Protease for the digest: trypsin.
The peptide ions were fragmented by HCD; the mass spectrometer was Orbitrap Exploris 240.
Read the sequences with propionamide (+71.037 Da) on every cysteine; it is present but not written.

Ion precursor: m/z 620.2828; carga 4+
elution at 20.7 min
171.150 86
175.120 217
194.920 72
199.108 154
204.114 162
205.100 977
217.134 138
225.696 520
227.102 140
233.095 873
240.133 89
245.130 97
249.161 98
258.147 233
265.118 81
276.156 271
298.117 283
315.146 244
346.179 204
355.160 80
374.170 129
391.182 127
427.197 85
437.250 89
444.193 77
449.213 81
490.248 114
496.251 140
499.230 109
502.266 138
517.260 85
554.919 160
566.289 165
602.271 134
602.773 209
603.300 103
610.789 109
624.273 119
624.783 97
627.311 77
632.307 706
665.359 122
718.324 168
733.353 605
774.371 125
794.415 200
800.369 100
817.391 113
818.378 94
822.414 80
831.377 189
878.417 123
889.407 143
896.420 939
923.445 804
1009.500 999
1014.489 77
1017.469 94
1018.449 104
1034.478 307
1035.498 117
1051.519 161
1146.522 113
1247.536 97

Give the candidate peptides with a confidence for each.
WEKPFEPESTTEQDFHVDEK
Assignment confidence: almost certain, 99%

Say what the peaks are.
y(2)-H2O 258.147; y(2) 276.156; b(2)-H2O 298.117; int(PFE) 374.170; y(3) 391.182; b(3)-NH3 427.197; b(7)-NH3 2+ 449.213; y(4) 490.248; int(DFHV) 499.230; int(EKPF) 502.266; y(10) 2+ 624.273; y(5) 627.311; y(12) 2+ 718.324; y(6) 774.371; b(6)-NH3 800.369; b(6) 817.391; y(14) 2+ 831.377; y(7) 889.407; b(7)-H2O 896.420; y(8) 1017.469; y(9) 1146.522; y(10) 1247.536

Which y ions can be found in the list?
y2, y3, y4, y5, y6, y7, y8, y9, y10, y12 and y14.

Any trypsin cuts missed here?
Zero.

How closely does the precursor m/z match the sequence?
Taking 620.2829 as the calculated m/z, the error equals -0.1 ppm.

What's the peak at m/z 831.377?
The peak at m/z 831.377 belongs to y(14) 2+, i.e. the last 14 residues (PESTTEQDFHVDEK), charge 2+.